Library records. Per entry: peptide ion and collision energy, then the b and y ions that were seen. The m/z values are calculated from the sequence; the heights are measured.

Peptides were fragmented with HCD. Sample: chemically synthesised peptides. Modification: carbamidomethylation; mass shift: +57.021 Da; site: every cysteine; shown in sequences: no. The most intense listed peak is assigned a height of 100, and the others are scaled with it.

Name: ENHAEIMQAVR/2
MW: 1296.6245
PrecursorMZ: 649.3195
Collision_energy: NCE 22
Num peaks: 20
175.119 11 y1
244.093 4 b2
274.187 3 y2
345.224 6 y3
381.152 26 b3
452.189 20 b4
473.283 8 y4
527.777 100 y9²⁺
581.231 16 b5
584.798 27 y10²⁺
604.324 23 y5
694.315 11 b6
717.408 23 y6
825.356 4 b7
846.450 39 y7
917.487 43 y8
953.415 5 b8
1024.452 2 b9
1054.546 7 y9
1123.520 4 b10

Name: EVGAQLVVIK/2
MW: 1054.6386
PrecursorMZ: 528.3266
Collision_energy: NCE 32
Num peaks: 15
147.113 33 y1
229.118 16 b2
260.197 29 y2
286.140 4 b3
350.242 7 y6²⁺
359.265 36 y3
385.760 2 y7²⁺
458.334 29 y4
571.418 48 y5
598.320 2 b6
697.388 1 b7
699.476 45 y6
770.513 10 y7
827.535 100 y8
926.603 1 y9

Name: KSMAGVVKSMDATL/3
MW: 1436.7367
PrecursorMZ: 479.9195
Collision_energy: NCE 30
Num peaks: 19
132.102 100 y1
216.134 4 b2
233.150 31 y2
347.175 4 b3
418.212 10 b4
419.214 1 y4
444.752 3 b9²⁺
475.233 11 b5
510.272 8 b10²⁺
510.773 4 y10²⁺
567.786 31 b11²⁺
574.302 30 b6
603.305 22 b12²⁺
653.828 10 b13²⁺
673.370 32 b7
765.381 3 y7
801.465 5 b8
888.497 1 b9
1134.565 2 b11

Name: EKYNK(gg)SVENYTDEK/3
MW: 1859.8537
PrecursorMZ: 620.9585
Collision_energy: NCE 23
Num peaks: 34
147.113 5 y1
258.145 14 b2
276.155 36 y2
328.150 2 y5²⁺
385.172 5 y6²⁺
389.198 5 b5²⁺
391.182 10 y3
421.208 5 b3
432.714 7 b6²⁺
449.693 10 y7²⁺
482.248 23 b7²⁺
492.230 30 y4
499.227 9 y8²⁺
535.251 6 b4
542.743 4 y9²⁺
546.770 19 b8²⁺
603.791 11 b9²⁺
655.293 31 y5
663.812 10 y10²⁺
685.323 10 b10²⁺
720.834 6 y11²⁺
735.847 3 b11²⁺
769.336 57 y6
777.389 6 b5
793.360 26 b12²⁺
802.365 27 y12²⁺
857.881 4 b13²⁺
864.421 9 b6
866.413 2 y13²⁺
898.379 100 y7
963.489 9 b7
997.447 17 y8
1084.479 12 y9
1092.532 3 b8

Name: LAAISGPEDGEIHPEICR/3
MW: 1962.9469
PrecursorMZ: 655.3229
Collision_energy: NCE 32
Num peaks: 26
175.119 3 y1
185.128 55 b2
256.166 64 b3
335.150 5 y2
369.250 4 b4
406.198 3 y6²⁺
448.234 8 y3
456.282 2 b5
555.772 14 y9²⁺
577.276 3 y4
613.285 12 y10²⁺
674.329 86 y5
677.806 4 y11²⁺
726.333 44 y12²⁺
754.844 48 y13²⁺
798.360 100 y14²⁺
811.388 43 y6
854.902 15 y15²⁺
890.420 10 y16²⁺
924.472 16 y7
925.939 4 y17²⁺
1053.515 4 y8
1110.536 14 y9
1225.563 10 y10
1354.606 4 y11
1451.658 2 y12

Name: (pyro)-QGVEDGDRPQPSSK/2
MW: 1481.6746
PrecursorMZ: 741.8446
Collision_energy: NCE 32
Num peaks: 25
147.113 14 y1
169.061 1 b2
234.145 25 y2
268.129 13 b3
321.177 6 y3
397.172 7 b4
400.225 20 y7²⁺
418.230 57 y4
457.738 1 y8²⁺
486.249 100 y9²⁺
533.233 1 b10²⁺
543.762 49 y10²⁺
608.284 14 y11²⁺
643.341 13 y6
657.818 1 y12²⁺
799.442 13 y7
840.348 15 b8
914.469 4 y8
937.401 2 b9
971.490 9 y9
1065.460 43 b10
1086.517 25 y10
1215.560 4 y11
1249.544 9 b12
1336.576 6 b13

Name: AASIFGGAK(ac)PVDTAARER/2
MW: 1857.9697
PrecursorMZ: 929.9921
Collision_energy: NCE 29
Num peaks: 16
143.081 2 b2
175.119 29 y1
230.114 15 b3
343.198 5 b4
547.287 12 b6
592.823 4 y10²⁺
675.346 6 b8
685.363 20 y13²⁺
703.385 100 y6
758.897 12 y14²⁺
815.439 4 y15²⁺
818.411 4 y7
845.452 20 b9
858.955 5 y16²⁺
1014.533 21 y9
1156.600 6 b12